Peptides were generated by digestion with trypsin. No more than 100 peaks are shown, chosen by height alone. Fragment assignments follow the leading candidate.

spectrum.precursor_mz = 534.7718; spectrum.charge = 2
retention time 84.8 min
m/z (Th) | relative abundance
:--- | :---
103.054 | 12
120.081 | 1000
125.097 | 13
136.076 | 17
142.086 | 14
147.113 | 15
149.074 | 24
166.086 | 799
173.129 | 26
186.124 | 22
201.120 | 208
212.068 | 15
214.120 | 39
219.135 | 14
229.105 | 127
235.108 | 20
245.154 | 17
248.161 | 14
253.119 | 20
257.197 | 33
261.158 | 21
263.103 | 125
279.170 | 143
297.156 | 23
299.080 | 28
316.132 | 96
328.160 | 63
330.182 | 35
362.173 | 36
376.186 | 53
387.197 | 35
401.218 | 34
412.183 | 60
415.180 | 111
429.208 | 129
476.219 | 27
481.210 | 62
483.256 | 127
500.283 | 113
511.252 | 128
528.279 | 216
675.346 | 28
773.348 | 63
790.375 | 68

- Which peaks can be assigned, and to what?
  166.086	y1 +F
279.170	y2 +L
201.120	b2 +LS
429.208	b4 +NN
528.279	b5 +V
675.346	b6 +F
790.375	b7 +D
261.158	y2-H2O
376.186	y3-H2O
297.156	b3-H2O
412.183	b4-NH3
511.252	b5-NH3
773.348	b7-NH3
173.129	a2
500.283	a5
186.124	internal NV-CO
214.120	internal NV
235.108	internal FD-CO
263.103	internal FD
328.160	internal NNV
362.173	internal VFD
120.081	imm(F)

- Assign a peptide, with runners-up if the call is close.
  LSNNVFDLF
Assignment confidence: 0.99
Lower-ranked matches: none